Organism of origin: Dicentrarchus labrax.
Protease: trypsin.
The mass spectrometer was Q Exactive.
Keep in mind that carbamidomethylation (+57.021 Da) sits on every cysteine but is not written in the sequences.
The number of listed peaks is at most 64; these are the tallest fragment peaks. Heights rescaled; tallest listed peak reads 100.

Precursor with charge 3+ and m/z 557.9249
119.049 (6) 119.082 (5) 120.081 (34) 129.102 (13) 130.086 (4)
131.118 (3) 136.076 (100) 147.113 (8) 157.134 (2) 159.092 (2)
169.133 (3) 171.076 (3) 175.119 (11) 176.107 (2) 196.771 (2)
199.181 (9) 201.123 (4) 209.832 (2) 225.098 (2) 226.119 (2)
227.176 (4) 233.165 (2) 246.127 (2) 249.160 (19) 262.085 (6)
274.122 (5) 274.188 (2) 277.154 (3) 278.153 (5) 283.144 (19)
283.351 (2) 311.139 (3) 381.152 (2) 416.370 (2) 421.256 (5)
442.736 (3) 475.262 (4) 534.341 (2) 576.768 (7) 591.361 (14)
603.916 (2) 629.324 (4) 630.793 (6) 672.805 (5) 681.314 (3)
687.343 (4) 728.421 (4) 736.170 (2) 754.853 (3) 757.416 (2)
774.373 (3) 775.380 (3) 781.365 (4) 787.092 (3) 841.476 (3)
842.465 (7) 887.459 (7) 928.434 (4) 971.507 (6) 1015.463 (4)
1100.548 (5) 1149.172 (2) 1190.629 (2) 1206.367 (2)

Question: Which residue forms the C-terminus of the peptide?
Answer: It is arginine (R).

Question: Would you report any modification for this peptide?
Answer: The answer is no.

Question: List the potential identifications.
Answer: YFTCEENHGIFVR (prob. 99%)

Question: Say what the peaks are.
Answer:
120.081	immonium F
136.076	immonium Y
175.119	y1
262.085	internal-TC
274.188	y2
283.144	a2
311.139	b2
381.152	internal-ENH
421.256	y3
534.341	y4
591.361	y5
630.793	y10²⁺
672.805	y11-NH3²⁺
681.314	y11²⁺
728.421	y6
754.853	y12²⁺
842.465	y7
971.507	y8
1100.548	y9

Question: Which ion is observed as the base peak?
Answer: m/z 136.076 = immonium Y; the immonium ion of tyrosine.